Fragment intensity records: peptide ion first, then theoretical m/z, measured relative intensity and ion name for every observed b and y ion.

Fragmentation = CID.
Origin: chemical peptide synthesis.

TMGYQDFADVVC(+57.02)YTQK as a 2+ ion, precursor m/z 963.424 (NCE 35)
-----
peak 290.117 I=20 b3
peak 376.219 I=120 y3
peak 453.180 I=40 b4
peak 539.282 I=170 y4
peak 581.239 I=60 b5
peak 615.795 I=10 y10 2+
peak 696.266 I=110 b6
peak 699.313 I=1000 y5
peak 737.338 I=60 y12 2+
peak 798.381 I=820 y6
peak 818.869 I=50 y13 2+
peak 843.334 I=90 b7
peak 847.380 I=140 y14 2+
peak 897.450 I=400 y7
peak 912.900 I=80 y15 2+
peak 914.371 I=130 b8
peak 1012.477 I=700 y8
peak 1029.398 I=150 b9
peak 1083.514 I=710 y9
peak 1128.467 I=220 b10
peak 1227.535 I=270 b11
peak 1230.582 I=430 y10
peak 1345.609 I=570 y11
peak 1387.566 I=70 b12
peak 1473.668 I=280 y12
peak 1550.629 I=80 b13
peak 1636.731 I=20 y13
peak 1651.677 I=30 b14
peak 1693.753 I=90 y14
peak 1779.735 I=30 b15
-----

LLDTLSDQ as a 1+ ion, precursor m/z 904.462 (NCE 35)
-----
peak 262.103 I=30 y2
peak 342.202 I=110 b3
peak 349.135 I=70 y3
peak 443.250 I=350 b4
peak 462.219 I=180 y4
peak 556.334 I=810 b5
peak 563.267 I=170 y5
peak 643.366 I=330 b6
peak 678.294 I=210 y6
peak 758.393 I=1000 b7
peak 791.378 I=30 y7
-----

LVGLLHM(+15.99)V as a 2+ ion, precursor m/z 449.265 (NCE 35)
-----
peak 213.160 I=975 b2
peak 265.122 I=50 y2
peak 270.181 I=200 b3
peak 343.189 I=50 y6 2+
peak 383.265 I=275 b4
peak 390.725 I=125 b7 2+
peak 392.723 I=125 y7 2+
peak 402.181 I=225 y3
peak 496.349 I=100 b5
peak 515.265 I=800 y4
peak 628.349 I=100 y5
peak 633.408 I=50 b6
peak 685.370 I=1000 y6
peak 784.439 I=125 y7
-----

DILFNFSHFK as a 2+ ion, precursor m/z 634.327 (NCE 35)
-----
peak 229.118 I=320 b2
peak 294.181 I=160 y2
peak 333.174 I=40 y5 2+
peak 342.202 I=260 b3
peak 390.195 I=80 y6 2+
peak 431.240 I=120 y3
peak 463.730 I=220 y7 2+
peak 489.271 I=160 b4
peak 518.272 I=320 y4
peak 520.272 I=1000 y8 2+
peak 561.274 I=320 b9 2+
peak 576.814 I=520 y9 2+
peak 665.341 I=260 y5
peak 750.382 I=180 b6
peak 779.383 I=840 y6
peak 837.414 I=140 b7
peak 926.452 I=980 y7
peak 974.473 I=140 b8
peak 1039.536 I=540 y8
peak 1121.542 I=260 b9
-----

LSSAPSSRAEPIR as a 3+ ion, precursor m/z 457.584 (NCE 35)
-----
peak 201.123 I=100 b2
peak 359.193 I=20 b4
peak 385.256 I=740 y3
peak 506.780 I=290 y9 2+
peak 542.299 I=80 y10 2+
peak 585.815 I=1000 y11 2+
peak 629.331 I=240 y12 2+
peak 630.309 I=40 b7
-----

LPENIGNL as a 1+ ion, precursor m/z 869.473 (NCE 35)
-----
peak 303.166 I=20 y3
peak 340.187 I=92 b3
peak 416.250 I=41 y4
peak 454.230 I=633 b4
peak 530.293 I=194 y5
peak 567.314 I=1000 b5
peak 624.335 I=296 b6
peak 659.336 I=92 y6
peak 738.378 I=867 b7
peak 756.389 I=827 y7
-----

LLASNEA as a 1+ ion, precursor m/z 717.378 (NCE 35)
-----
peak 227.175 I=30 b2
peak 298.213 I=40 b3
peak 333.140 I=70 y3
peak 385.245 I=140 b4
peak 420.173 I=190 y4
peak 491.210 I=470 y5
peak 499.287 I=210 b5
peak 604.294 I=50 y6
peak 628.330 I=1000 b6
-----

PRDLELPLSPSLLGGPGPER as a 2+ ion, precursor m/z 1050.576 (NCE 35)
-----
peak 369.188 I=160 b3
peak 401.214 I=20 y3
peak 458.236 I=10 y4
peak 482.272 I=80 b4
peak 555.289 I=80 y5
peak 583.812 I=110 y12 2+
peak 603.330 I=10 b11 2+
peak 611.315 I=540 b5
peak 612.310 I=240 y6
peak 640.354 I=10 y13 2+
peak 669.331 I=100 y7
peak 688.880 I=40 y14 2+
peak 724.399 I=310 b6
peak 782.416 I=70 y8
peak 821.452 I=20 b7
peak 895.500 I=50 y9
peak 923.999 I=20 y18 2+
peak 934.536 I=120 b8
peak 963.520 I=20 b19 2+
peak 982.532 I=40 y10
peak 1002.050 I=70 y19 2+
peak 1021.568 I=160 b9
peak 1079.584 I=320 y11
peak 1118.620 I=10 b10
peak 1166.616 I=180 y12
peak 1205.652 I=20 b11
peak 1279.700 I=50 y13
peak 1318.737 I=60 b12
peak 1376.753 I=1000 y14
peak 1431.821 I=90 b13
peak 1488.842 I=100 b14
peak 1489.837 I=580 y15
peak 1545.864 I=110 b15
peak 1618.880 I=50 y16
peak 1699.938 I=40 b17
peak 1731.964 I=250 y17
peak 1846.991 I=150 y18
peak 1926.033 I=120 b19
-----

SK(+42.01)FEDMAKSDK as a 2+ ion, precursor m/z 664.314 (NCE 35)
-----
peak 258.145 I=240 b2
peak 262.140 I=30 y2
peak 340.176 I=10 y6 2+
peak 349.172 I=170 y3
peak 397.689 I=40 y7 2+
peak 405.213 I=210 b3
peak 477.267 I=100 y4
peak 533.747 I=30 b9 2+
peak 534.256 I=70 b4
peak 535.745 I=80 y9 2+
peak 548.304 I=110 y5
peak 591.261 I=20 b10 2+
peak 620.798 I=120 y10 2+
peak 649.283 I=140 b5
peak 679.344 I=260 y6
peak 780.323 I=40 b6
peak 794.371 I=240 y7
peak 851.360 I=100 b7
peak 923.414 I=340 y8
peak 979.455 I=40 b8
peak 1066.487 I=50 b9
peak 1070.482 I=1000 y9
peak 1181.514 I=180 b10
-----

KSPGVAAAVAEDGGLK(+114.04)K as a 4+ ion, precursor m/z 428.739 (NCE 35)
-----
peak 130.422 I=10 y2 3+
peak 147.113 I=20 y1
peak 185.608 I=30 b4 2+
peak 187.124 I=20 y4 3+
peak 216.134 I=10 b2
peak 235.142 I=10 b5 2+
peak 244.473 I=10 y6 3+
peak 270.661 I=140 b6 2+
peak 280.182 I=30 y4 2+
peak 306.179 I=290 b7 2+
peak 308.692 I=50 y5 2+
peak 311.166 I=50 y8 3+
peak 313.187 I=40 b3
peak 341.698 I=540 b8 2+
peak 344.189 I=300 y9 3+
peak 366.206 I=60 y6 2+
peak 367.868 I=260 y10 3+
peak 370.208 I=60 b4
peak 389.251 I=60 y2
peak 391.232 I=410 b9 2+
peak 391.547 I=480 y11 3+
peak 415.226 I=420 y12 3+
peak 448.249 I=40 y13 3+
peak 466.246 I=1000 y8 2+
peak 467.256 I=580 y14 3+
peak 469.277 I=220 b5
peak 491.272 I=30 b11 2+
peak 499.607 I=200 y15 3+
peak 502.335 I=40 y3
peak 515.780 I=860 y9 2+
peak 522.614 I=80 b16 3+
peak 528.618 I=70 y16 3+
peak 540.314 I=230 b6
peak 548.785 I=20 b12 2+
peak 551.299 I=540 y10 2+
peak 559.356 I=20 y4
peak 577.296 I=40 b13 2+
peak 586.817 I=310 y11 2+
peak 605.807 I=20 b14 2+
peak 611.351 I=150 b7
peak 616.378 I=40 y5
peak 622.336 I=190 y12 2+
peak 682.388 I=220 b8
peak 700.381 I=10 y14 2+
peak 731.405 I=30 y6
peak 781.457 I=30 b9
peak 860.447 I=20 y7
peak 931.484 I=10 y8
-----

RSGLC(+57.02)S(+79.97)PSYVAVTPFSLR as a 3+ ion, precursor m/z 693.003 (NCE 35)
-----
peak 310.182 I=90 y5 2+
peak 360.706 I=50 y6 2+
peak 375.235 I=30 y3
peak 410.240 I=30 y7 2+
peak 414.246 I=10 b4
peak 495.293 I=20 y9 2+
peak 522.303 I=60 y4
peak 544.715 I=180 b9 2+
peak 574.277 I=40 b5
peak 576.824 I=20 y10 2+
peak 594.249 I=410 b10 2+
peak 619.356 I=940 y5
peak 620.340 I=500 y11 2+
peak 629.768 I=1000 b11 2+
peak 668.867 I=20 y12 2+
peak 679.302 I=280 b12 2+
peak 720.404 I=820 y6
peak 729.826 I=470 b13 2+
peak 752.366 I=30 y13 2+
peak 778.352 I=10 b14 2+
peak 819.472 I=540 y7
peak 851.887 I=20 b15 2+
peak 890.509 I=230 y8
peak 895.403 I=10 b16 2+
peak 917.434 I=10 y16 2+
peak 951.945 I=10 b17 2+
peak 989.578 I=30 y9
peak 1088.423 I=60 b9
peak 1187.491 I=40 b10
peak 1258.529 I=60 b11
peak 1357.597 I=20 b12
peak 1458.645 I=10 b13
-----